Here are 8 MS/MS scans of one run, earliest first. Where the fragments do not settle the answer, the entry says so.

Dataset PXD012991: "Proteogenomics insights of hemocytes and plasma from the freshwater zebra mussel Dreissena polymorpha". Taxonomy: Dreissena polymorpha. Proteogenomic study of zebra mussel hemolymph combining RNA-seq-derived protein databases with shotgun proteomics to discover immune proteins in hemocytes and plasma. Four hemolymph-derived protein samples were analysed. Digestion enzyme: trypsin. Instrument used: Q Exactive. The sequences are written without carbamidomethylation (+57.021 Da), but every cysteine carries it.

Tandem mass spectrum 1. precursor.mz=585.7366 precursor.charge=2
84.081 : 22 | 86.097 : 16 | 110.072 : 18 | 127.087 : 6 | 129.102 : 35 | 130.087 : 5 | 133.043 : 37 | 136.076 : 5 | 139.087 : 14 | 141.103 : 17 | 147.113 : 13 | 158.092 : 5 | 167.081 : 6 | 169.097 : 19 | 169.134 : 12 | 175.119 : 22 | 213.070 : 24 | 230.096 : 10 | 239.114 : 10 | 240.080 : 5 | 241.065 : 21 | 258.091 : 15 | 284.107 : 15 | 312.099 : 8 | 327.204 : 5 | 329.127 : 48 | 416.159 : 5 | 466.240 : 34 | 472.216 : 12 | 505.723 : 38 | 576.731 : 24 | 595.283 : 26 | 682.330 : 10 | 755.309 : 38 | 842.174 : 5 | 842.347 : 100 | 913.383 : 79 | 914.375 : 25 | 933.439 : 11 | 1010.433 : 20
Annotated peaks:
133.043 a1
136.076 imm(Y)
141.103 int. PA-CO
158.092 y1-NH3
169.097 int. PA
175.119 y1
230.096 a2
240.080 b2-H2O
258.091 b2
329.127 b3
416.159 b4
466.240 y4
505.723 y9(2+)
576.731 p-H2O(2+)
595.283 y5
755.309 y6
842.347 y7
913.383 y8
1010.433 y9
Assignment: CPASCEGYAR (confidence 0.75)

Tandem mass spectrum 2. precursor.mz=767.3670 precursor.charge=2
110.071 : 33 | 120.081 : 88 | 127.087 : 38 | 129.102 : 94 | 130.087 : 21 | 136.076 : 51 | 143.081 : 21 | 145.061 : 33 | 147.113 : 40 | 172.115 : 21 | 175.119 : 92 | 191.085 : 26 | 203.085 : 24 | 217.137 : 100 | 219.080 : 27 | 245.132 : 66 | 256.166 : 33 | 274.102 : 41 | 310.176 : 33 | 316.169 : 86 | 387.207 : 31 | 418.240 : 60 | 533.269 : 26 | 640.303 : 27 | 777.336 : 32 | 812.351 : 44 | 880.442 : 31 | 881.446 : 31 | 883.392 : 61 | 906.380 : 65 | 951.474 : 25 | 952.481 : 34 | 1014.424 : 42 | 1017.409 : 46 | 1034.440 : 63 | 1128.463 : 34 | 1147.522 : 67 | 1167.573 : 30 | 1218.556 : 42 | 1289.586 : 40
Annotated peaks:
120.081 imm(F)
175.119 y1
191.085 a2
219.080 b2
880.442 y8
881.446 y8 13C
951.474 y9
952.481 y9 13C
Assignment: SMFSQATSTSLSER picked at isotope +2 (confidence 0.65)

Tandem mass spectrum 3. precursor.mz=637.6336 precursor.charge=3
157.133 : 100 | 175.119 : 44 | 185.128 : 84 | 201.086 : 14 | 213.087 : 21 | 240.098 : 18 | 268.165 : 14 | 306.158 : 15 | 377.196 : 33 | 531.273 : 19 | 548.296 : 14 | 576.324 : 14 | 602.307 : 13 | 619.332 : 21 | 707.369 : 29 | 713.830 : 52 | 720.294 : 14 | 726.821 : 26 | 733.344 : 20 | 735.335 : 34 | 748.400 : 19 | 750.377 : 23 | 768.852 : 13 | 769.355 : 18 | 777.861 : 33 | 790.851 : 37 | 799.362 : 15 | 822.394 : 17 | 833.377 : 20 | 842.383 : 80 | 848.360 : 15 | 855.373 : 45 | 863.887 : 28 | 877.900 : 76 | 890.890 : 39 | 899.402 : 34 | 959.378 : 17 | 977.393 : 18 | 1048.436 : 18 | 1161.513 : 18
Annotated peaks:
157.133 a2
175.119 y1
185.128 b2
201.086 int. AE
306.158 y2
377.196 y3
531.273 y4-NH3
548.296 y4
602.307 y5-NH3
619.332 y5
726.821 y12-NH3(2+)
733.344 y6-NH3
735.335 y12(2+)
750.377 y6
790.851 y13-NH3(2+)
799.362 y13(2+)
855.373 y14-NH3(2+)
863.887 y14(2+)
890.890 y15-NH3(2+)
899.402 y15(2+)
1161.513 b10
Assignment: LAEQGERFDDMAK(carb)AMR (confidence 0.90)
Chemical formula: C78H127N25O27S2 | Protein: 14-3-3 domain-containing protein (DPMN_189858, A0A9D4IB75)

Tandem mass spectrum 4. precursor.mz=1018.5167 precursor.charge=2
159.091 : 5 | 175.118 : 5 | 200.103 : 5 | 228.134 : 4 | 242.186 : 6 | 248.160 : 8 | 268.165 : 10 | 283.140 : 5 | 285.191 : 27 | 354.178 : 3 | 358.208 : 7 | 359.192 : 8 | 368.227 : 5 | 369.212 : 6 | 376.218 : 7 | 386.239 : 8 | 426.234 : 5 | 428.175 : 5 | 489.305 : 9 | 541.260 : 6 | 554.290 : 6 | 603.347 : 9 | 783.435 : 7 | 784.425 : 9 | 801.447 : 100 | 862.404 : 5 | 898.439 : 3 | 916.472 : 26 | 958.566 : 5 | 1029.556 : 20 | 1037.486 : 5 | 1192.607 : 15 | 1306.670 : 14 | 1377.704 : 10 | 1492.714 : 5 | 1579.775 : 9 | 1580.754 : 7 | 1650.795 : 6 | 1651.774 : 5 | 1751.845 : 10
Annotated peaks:
228.134 int. NL
248.160 y2
268.165 b2-NH3
285.191 b2
358.208 y3-H2O
359.192 y3-NH3
368.227 b3-H2O
369.212 b3-NH3
376.218 y3
386.239 b3
426.234 int. PTNL
428.175 int. DPTN
489.305 y4
554.290 int. PTNLQ
603.347 y5
783.435 y7-H2O
784.425 y7-NH3
801.447 y7
916.472 y8
1029.556 y9
1192.607 y10
1306.670 y11
1377.704 y12
1492.714 y13
1579.775 y14
1650.795 y15
1751.845 y16
Assignment: LK(carb)TASDANYLDPTNLQTK (confidence 0.90)
Chemical formula: C87H142N24O32

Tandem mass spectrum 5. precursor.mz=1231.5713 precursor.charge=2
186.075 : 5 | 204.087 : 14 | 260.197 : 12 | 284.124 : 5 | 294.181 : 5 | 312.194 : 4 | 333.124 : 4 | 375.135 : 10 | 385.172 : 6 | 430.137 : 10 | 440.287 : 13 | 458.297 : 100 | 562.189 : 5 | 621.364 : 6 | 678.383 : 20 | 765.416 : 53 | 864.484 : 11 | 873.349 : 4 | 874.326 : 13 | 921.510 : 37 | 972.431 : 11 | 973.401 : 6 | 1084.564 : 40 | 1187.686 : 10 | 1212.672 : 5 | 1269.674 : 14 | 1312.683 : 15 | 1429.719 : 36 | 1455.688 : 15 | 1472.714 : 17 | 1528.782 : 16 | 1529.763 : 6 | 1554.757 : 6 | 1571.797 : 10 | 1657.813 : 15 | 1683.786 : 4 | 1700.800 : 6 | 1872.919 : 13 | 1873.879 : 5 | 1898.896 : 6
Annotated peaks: none
Assignment: no confident match

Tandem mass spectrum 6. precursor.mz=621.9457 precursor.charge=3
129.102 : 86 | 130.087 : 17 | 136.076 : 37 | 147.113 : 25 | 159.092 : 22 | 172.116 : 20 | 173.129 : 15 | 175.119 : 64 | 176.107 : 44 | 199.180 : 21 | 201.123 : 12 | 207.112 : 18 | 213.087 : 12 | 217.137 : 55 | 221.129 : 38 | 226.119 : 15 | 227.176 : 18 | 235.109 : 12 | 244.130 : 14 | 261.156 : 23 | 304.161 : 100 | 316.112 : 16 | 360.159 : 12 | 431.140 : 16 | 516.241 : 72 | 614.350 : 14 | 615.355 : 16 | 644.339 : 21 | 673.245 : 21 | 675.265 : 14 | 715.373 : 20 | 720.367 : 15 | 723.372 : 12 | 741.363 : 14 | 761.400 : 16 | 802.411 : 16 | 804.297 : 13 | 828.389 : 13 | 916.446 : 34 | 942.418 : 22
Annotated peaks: none
Assignment: no confident match

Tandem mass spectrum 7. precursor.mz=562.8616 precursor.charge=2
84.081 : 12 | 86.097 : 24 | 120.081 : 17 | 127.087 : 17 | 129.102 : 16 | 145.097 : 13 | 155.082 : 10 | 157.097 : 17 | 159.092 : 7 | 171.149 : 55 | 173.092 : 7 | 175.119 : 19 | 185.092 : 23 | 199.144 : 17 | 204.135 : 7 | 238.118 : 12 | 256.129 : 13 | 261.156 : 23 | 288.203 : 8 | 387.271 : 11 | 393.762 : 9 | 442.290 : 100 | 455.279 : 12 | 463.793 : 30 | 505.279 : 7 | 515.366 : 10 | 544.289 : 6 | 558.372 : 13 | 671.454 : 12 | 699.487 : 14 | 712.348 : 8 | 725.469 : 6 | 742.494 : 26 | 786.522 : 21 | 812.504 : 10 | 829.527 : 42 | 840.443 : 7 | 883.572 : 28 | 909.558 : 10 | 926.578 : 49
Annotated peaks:
86.097 imm(L/I)
157.097 int. PS-CO
171.149 a2
175.119 y1
185.092 int. PS
199.144 b2
238.118 int. PSA-H2O
256.129 int. PSA
288.203 y2
387.271 y3
455.279 y8-NH3(2+)
463.793 y8(2+)
558.372 y4
671.454 y5
725.469 y6-NH3
742.494 y6
812.504 y7-NH3
829.527 y7
909.558 y8-NH3
926.578 y8
Assignment: VVPSALK(carb)VLR (confidence 0.90)
Chemical formula: C51H93N15O13 | Protein: Large ribosomal subunit protein uL13 (DPMN_051088, A0A9D4CH97)

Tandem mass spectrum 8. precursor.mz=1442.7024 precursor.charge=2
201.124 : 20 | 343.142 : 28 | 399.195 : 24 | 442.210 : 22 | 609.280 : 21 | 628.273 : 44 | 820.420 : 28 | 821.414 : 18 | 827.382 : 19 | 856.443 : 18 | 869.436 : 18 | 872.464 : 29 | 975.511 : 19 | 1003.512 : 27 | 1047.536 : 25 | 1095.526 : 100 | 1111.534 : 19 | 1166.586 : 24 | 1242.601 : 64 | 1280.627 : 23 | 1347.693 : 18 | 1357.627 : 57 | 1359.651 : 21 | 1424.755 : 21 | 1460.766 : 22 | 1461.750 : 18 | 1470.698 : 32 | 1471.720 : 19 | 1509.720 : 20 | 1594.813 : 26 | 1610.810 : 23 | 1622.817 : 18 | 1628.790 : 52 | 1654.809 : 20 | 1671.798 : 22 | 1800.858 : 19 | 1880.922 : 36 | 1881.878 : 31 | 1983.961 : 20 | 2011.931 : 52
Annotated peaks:
343.142 int. PMN
442.210 int. PMNV
628.273 int. PMNVAD
856.443 b7
872.464 y8
1003.512 b8
1111.534 b18-H2O(2+)
1166.586 b9
1280.627 b10
1357.627 y12-NH3
1509.720 b12
1594.813 a13
1622.817 b13
1880.922 b15
2011.931 b16
Assignment: TLRDIEQFYNTQIEEMPMNVADLI picked at isotope +1 (confidence 0.90)
Chemical formula: C126H199N31O42S2 | Protein: RNA helicase (DPMN_140832, A0A9D4G8B3)